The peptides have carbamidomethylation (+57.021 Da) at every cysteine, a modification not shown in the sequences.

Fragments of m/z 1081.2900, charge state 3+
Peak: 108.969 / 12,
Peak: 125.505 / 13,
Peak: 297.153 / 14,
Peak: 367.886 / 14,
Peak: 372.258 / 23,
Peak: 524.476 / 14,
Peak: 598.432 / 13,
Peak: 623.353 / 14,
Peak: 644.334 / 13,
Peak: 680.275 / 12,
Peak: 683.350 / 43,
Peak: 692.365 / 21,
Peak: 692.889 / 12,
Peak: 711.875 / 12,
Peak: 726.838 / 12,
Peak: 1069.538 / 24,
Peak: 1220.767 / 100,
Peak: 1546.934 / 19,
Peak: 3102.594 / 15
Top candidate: NDEELNKLLGGVTIAQGGVLPNIQAVLLPKK (uncertain)
Fragment ions:
372.258 → y3
598.432 → y5
1220.767 → y11
1069.538 → b9
692.365 → b13^2
683.350 → b13-H2O^2
623.353 → internal-PNIQAV

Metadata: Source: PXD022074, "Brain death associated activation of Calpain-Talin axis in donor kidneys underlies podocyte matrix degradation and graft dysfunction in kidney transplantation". Material from Homo sapiens was analysed. Conditions of this sample: run type: fraction series; material: kidney cortex biopsy, pooled; fraction: gel slice 22. Protease: trypsin. What were the spectra measured on? Q Exactive HF.